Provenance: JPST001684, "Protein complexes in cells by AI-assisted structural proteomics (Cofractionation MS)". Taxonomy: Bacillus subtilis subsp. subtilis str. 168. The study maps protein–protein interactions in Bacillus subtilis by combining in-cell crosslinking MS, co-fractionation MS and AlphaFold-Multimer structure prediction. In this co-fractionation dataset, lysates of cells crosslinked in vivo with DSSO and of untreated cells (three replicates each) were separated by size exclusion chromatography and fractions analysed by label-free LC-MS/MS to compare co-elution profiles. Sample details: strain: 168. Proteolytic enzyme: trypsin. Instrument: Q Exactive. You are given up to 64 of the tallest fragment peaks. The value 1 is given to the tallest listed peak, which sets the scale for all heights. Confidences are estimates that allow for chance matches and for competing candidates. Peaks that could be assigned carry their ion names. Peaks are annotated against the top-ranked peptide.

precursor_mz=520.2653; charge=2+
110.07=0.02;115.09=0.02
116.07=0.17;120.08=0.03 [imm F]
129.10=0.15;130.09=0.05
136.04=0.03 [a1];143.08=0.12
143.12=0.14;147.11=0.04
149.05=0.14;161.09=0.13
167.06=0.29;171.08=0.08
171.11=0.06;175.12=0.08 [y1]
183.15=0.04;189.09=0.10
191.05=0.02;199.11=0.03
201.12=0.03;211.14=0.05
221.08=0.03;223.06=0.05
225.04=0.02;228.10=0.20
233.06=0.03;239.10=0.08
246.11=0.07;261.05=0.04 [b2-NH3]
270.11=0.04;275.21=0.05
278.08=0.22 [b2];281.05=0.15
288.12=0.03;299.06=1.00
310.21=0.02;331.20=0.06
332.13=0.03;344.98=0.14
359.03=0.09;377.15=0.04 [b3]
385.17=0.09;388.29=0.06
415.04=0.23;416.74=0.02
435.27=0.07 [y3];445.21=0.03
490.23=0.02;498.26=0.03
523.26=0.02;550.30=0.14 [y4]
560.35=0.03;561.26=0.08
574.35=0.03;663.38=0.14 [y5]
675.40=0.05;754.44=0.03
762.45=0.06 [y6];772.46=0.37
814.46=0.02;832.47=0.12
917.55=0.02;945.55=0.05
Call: M[+31.9898]NVIDFLR 40%